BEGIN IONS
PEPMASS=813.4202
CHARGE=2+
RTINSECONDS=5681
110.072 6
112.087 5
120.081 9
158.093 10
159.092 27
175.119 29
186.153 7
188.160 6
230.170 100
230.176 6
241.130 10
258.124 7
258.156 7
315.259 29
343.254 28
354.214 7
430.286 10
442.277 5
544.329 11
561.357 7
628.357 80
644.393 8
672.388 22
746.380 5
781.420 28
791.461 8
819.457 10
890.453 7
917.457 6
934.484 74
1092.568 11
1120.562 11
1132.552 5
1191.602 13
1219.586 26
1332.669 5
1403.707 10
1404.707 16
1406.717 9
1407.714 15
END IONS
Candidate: (tmt)-ISNQFDWALM(ox)R, 0.99
Molecular formula: C70[13C]4H113N18[15N]O20S
Precursor mass error: +1.5 ppm
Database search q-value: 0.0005
Organism: Homo sapiens
Precursor neutral mass: 1624.826 Da
Order taken from the database: L9-M10
Assignments:
- tag ion, 230.170
- y5-CH4SO, 628.357
- b6, 934.484
- y1, 175.119
- a1, 315.259
- precursor-CH4SO^2, 781.420
- b1, 343.254
- imm(W), 159.092
- y10-CH4SO, 1219.586
- b4, 672.388
- b8, 1191.602
- b3, 544.329
- b7, 1120.562
- a7, 1092.568
- b2, 430.286
- y1-NH3, 158.093
- b5, 819.457
- imm(F), 120.081
- a5, 791.461
- a4, 644.393
- WA internal, 258.124
- y2-CH4SO, 258.156
- y7-CH4SO, 890.453
- b6-NH3, 917.457
- imm(R-NH3), 112.087
- y9-CH4SO, 1132.552
- y4-CH4SO, 442.277

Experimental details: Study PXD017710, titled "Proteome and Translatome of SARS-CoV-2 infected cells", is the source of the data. organism=Homo sapiens. Sample details: run type: fraction series; material: cells; fraction: 7. The proteins had been digested by trypsin. Which instrument and fragmentation? Q Exactive HF and HCD.